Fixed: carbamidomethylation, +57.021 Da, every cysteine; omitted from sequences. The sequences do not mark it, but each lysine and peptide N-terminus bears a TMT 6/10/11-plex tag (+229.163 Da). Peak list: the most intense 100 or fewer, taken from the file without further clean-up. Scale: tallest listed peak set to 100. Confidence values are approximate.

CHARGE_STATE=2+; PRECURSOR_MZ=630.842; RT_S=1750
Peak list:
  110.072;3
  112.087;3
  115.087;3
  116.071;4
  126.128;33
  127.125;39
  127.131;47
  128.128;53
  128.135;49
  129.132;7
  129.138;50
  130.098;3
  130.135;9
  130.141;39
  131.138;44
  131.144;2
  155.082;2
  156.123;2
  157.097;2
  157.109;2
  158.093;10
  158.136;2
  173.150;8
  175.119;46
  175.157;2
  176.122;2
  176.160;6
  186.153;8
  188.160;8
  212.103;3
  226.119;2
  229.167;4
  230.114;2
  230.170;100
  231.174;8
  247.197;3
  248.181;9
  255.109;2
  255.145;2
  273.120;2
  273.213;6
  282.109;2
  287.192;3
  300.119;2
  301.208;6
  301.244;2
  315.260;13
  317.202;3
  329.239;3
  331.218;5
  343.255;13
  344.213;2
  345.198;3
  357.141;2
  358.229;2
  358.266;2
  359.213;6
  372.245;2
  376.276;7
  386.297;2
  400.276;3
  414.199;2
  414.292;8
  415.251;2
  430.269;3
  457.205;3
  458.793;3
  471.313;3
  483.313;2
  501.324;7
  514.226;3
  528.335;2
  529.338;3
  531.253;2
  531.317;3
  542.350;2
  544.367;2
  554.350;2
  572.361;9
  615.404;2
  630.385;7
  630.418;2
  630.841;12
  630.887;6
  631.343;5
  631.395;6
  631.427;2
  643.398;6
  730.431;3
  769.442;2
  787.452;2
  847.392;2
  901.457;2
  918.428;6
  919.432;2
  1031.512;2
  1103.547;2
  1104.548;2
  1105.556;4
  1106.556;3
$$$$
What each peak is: {"112.087": "imm. R-NH3", "126.128": "reporter", "127.125": "reporter", "127.131": "reporter", "128.128": "reporter", "128.135": "reporter", "129.132": "reporter", "129.138": "reporter", "130.135": "reporter", "130.141": "reporter", "131.138": "reporter", "131.144": "reporter", "157.109": "y1-H2O", "158.093": "y1-NH3", "175.119": "y1", "176.122": "y1 13C", "212.103": "ASA-H2O internal", "230.114": "ASA internal", "230.170": "whole tag", "231.174": "whole tag 13C", "273.120": "y2-NH3", "282.109": "PSD-H2O internal", "300.119": "PSD internal", "315.260": "a1", "343.255": "b1", "357.141": "GPSD internal", "386.297": "a2", "414.292": "b2", "457.205": "y4-NH3", "483.313": "b3-H2O", "501.324": "b3", "514.226": "y5-NH3", "531.253": "y5", "544.367": "a4", "554.350": "b4-H2O", "572.361": "b4", "615.404": "a5", "630.841": "precursor^2", "631.343": "precursor^2 13C", "643.398": "b5", "730.431": "b6", "769.442": "b7-H2O", "787.452": "b7", "847.392": "y9", "918.428": "y10", "919.432": "y10 13C"}
Candidate: IASAASGPSDR, 99%
Modified residues: only the fixed ones
Formula: C49[13C]4H90N15[15N]O19
Matched intensity: 78%
Precursor neutral mass: 1259.669 Da
Residues the ladder does not order: P8-D10

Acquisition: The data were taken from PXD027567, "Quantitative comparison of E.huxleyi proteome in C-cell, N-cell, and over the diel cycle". Organism(s): Emiliania huxleyi. Quantitative TMT proteomics of whole-cell Emiliania huxleyi proteome over a 24 hour light/dark cycle, and comparing calcifying C-cells with non-calcifying N-cells. The design samples time points across the diel cycle. Digestion protease: trypsin. The spectra come from Q Exactive HF, and fragmentation was by HCD.